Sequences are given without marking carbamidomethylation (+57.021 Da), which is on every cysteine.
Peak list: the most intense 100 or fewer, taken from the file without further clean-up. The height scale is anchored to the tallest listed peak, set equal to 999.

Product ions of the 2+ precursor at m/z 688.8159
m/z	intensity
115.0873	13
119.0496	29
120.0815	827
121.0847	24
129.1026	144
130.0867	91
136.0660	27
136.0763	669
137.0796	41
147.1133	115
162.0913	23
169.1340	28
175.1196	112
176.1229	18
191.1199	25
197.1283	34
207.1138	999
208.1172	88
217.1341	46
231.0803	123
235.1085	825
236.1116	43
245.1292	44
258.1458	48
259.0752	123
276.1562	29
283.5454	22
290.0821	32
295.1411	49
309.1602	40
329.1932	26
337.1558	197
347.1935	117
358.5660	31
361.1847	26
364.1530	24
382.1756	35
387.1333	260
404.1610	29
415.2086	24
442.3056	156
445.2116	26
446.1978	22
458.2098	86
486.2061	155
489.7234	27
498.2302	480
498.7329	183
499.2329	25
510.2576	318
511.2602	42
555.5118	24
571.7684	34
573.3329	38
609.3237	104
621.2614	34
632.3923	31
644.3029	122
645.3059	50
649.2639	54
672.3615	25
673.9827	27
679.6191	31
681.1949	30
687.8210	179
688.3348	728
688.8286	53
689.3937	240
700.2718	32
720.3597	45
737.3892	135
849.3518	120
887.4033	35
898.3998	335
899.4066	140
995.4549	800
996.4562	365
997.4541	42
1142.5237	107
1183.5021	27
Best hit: YAFPCQ(deam)VYAEK (confidence 99%)
Formula: C64H89N13O19S; Theoretical neutral mass: 1375.6118 Da; Bonds covered: 8 of 10; From protein: Transmembrane protein 184A (TMEM184A, Q6ZMB5); Protein positions: 322-332; Organism: Homo sapiens; Neutral mass: 1375.617 Da; Residues whose order the peaks leave open: Y1-A2, C5-Q6
Interpreted peaks: 120.0815 immonium F | 121.0847 immonium F M+1 | 129.1026 y1-H2O | 130.0867 y1-NH3 | 136.0763 immonium Y | 137.0796 immonium Y M+1 | 147.1133 y1 | 207.1138 a2 | 208.1172 a2 M+1 | 217.1341 int. FP-CO | 235.1085 b2 | 236.1116 b2 M+1 | 245.1292 int. FP | 258.1458 y2-H2O | 276.1562 y2 | 290.0821 int. CQ(deam) | 347.1935 y3 | 364.1530 int. YAE | 382.1756 b3 | 387.1333 int. PCQ(deam) | 486.2061 int. PCQ(deam)V | 498.2302 y8²⁺ | 498.7329 y8²⁺ M+1 | 499.2329 y8²⁺ M+2 | 510.2576 y4 | 511.2602 y4 M+1 | 571.7684 y9²⁺ | 609.3237 y5 | 649.2639 int. PCQ(deam)VY | 720.3597 y6-H2O | 898.3998 y7 | 899.4066 y7 M+1 | 995.4549 y8 | 996.4562 y8 M+1 | 997.4541 y8 M+2 | 1142.5237 y9

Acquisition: Material from Homo sapiens was analysed. The proteins underwent trypsin digestion. Ion dissociation was performed by HCD.